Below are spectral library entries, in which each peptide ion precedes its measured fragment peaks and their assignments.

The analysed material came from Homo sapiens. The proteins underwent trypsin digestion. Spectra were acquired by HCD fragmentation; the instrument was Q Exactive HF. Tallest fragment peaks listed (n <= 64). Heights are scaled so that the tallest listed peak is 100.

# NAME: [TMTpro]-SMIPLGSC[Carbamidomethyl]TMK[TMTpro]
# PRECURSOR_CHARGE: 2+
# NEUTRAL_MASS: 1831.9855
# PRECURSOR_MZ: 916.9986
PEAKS
101.839 [4]
101.946 [4]
101.951 [5]
155.082 [14]
179.170 [6]
183.149 [4] <int(IP-CO)>
211.144 [3] <int(IP)>
230.170 [22]
232.177 [11]
233.180 [30]
234.124 [5]
268.165 [3] <int(PLG)>
305.215 [27] <tag ion>
319.193 [8]
364.250 [3] <a1>
388.288 [11]
392.246 [42] <b1>
438.266 [3]
451.320 [75] <y1>
452.282 [4]
495.292 [17] <a2>
505.277 [14] <b2-H2O>
508.342 [27]
523.287 [100] <b2>
582.362 [16] <y2>
598.263 [3]
598.388 [5]
608.377 [35] <a3>
609.388 [14]
612.368 [5]
613.330 [5]
636.371 [88] <b3>
666.409 [5]
683.409 [11] <y3>
684.400 [4]
687.408 [3]
688.372 [4]
733.419 [4] <b4>
747.313 [3]
763.465 [32]
843.441 [9] <y4>
846.508 [9] <b5>
860.517 [13]
881.510 [3]
893.426 [5]
899.525 [14]
903.523 [4] <b6>
930.471 [9] <y5>
965.456 [4]
987.493 [25] <y6>
1036.494 [11]
1037.496 [16]
1100.575 [8] <y7>
1150.578 [4]
1179.618 [5] <y8-H2O>
1197.630 [75] <y8>
1199.617 [3]
1251.626 [4]
1310.695 [5]
1528.765 [4]
1600.800 [4]
1654.844 [4]
1671.862 [20]
1672.859 [27]
Confidence: very strong

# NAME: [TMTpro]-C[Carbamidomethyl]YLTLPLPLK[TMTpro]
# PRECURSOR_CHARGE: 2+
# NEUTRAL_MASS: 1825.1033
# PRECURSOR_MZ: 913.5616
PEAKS
101.250 [3]
117.118 [3]
179.170 [4]
183.149 [4] <int(LP-CO)>
210.604 [3]
211.144 [6] <int(LP)>
230.170 [8]
233.181 [21]
255.145 [3]
294.043 [3]
303.665 [8]
305.214 [16] <tag ion>
319.194 [4]
367.888 [3]
388.290 [4]
396.280 [3]
416.394 [3]
418.299 [6]
421.285 [3]
429.284 [2]
434.260 [2]
437.251 [3] <a1>
451.320 [44] <y1>
465.246 [29] <b1>
500.323 [6]
508.338 [3]
531.380 [5]
537.300 [4]
545.992 [3]
546.352 [3]
548.371 [3]
564.405 [6] <y2>
600.316 [6] <a2>
628.309 [27] <b2>
644.471 [3]
661.392 [3]
661.458 [100] <y3>
661.511 [2]
661.522 [4]
671.648 [3]
710.460 [3]
711.459 [4]
713.397 [10] <a3>
717.481 [3]
741.393 [34] <b3>
774.540 [6] <y4>
789.518 [3]
798.416 [8]
824.430 [20] <b4-H2O>
842.357 [4]
842.441 [46] <b4>
871.595 [53] <y5>
927.533 [6] <a5>
937.515 [20] <b5-H2O>
955.524 [34] <b5>
984.677 [7] <y6>
1052.570 [5] <b6>
1085.721 [6] <y7>
1165.660 [13] <b7>
1198.804 [3] <y8>
1664.986 [14]
1670.992 [4]
1671.995 [5]
Confidence: very strong

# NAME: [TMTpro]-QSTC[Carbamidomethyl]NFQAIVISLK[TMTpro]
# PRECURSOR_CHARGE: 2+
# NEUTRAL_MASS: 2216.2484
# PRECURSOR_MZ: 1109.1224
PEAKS
120.081 [6] <imm. F>
230.170 [33]
232.177 [9]
233.180 [30]
303.664 [6]
303.684 [6]
305.215 [29] <tag ion>
348.257 [10]
376.251 [43]
388.289 [7]
405.279 [9] <a1>
433.274 [42] <b1>
451.320 [100] <y1>
461.304 [11]
461.339 [6]
489.335 [23]
520.305 [15] <b2>
521.752 [9]
564.404 [35] <y2>
574.388 [7]
576.369 [11]
607.376 [7]
621.298 [18]
621.355 [12] <b3>
651.437 [83] <y3>
663.402 [8]
721.458 [9]
738.469 [8]
761.450 [15]
764.520 [41] <y4>
778.481 [18]
781.384 [12] <b4>
798.473 [5]
808.454 [7]
825.501 [10]
826.458 [17]
849.550 [7]
863.588 [30] <y5>
877.551 [19]
895.426 [26] <b5>
945.537 [6]
956.532 [6]
973.527 [20]
976.673 [10] <y6>
1014.499 [9] <a6>
1042.495 [24] <b6>
1047.708 [14] <y7>
1057.585 [5]
1058.581 [6]
1059.520 [6]
1072.596 [15]
1144.618 [13]
1170.555 [24] <b7>
1175.773 [10] <y8>
1234.673 [15]
1241.590 [49] <b8>
1243.681 [11]
1354.671 [35] <b9>
1453.747 [28] <b10>
1566.819 [13] <b11>
1748.912 [6]
2056.110 [16]
2061.094 [5]
2062.117 [19]
Confidence: strong